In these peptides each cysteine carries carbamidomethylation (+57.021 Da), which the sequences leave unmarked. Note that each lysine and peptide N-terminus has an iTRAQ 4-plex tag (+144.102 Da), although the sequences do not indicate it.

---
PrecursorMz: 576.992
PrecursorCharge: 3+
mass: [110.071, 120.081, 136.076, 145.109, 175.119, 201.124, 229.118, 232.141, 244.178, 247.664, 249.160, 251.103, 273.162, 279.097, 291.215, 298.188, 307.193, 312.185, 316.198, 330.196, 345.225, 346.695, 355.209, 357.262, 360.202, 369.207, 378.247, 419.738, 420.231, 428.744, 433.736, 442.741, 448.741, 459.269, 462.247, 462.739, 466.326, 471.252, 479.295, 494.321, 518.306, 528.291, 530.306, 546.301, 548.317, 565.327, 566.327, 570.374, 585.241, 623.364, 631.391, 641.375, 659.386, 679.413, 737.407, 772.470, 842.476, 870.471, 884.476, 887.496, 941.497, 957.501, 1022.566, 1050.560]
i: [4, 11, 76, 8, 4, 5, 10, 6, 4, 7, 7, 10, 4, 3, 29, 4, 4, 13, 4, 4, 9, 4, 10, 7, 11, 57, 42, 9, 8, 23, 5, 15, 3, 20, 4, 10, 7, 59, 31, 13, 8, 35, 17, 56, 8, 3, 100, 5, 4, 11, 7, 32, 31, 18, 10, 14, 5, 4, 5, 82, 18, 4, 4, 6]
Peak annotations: 291.22 is y1 +K; 378.25 is y2 +S; 479.30 is y3 +T; 566.33 is y4 +S; 679.41 is y5 +I; 842.48 is y6 +Y; 957.50 is y7 +D; 232.14 is b1 +S; 345.23 is b2 +I; 459.27 is b3 +N; 546.30 is b4 +S; 659.39 is b5 +I; 772.47 is b6 +L; 887.50 is b7 +D; 1050.56 is b8 +Y; 548.32 is y4-H2O; 528.29 is b4-H2O; 641.38 is b5-H2O; 870.47 is b7-NH3; 518.31 is a4; 631.39 is a5; 1022.57 is a8; 201.12 is int(SI); 229.12 is int(LD); 251.10 is int(DY-CO); 279.10 is int(DY); 136.08 is immonium Y; 145.11 is intact tag
Leading candidate: SINSILDYISTSK
Certainty: confident
Chemical formula: C71[13C]6H129N17[15N]2O25 | Intensity explained: 63% | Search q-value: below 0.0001 | Source protein: COP9 signalosome complex subunit 2 (Cops2, P61202) | Order not shown by the fragments: none

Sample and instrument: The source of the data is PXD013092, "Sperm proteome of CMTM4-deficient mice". The sample originates from Mus musculus. The sample: material: sperm; itraq mix: Cmtm4 knockout and wild type. Proteins were cut into peptides with trypsin. Instrument: Q Exactive.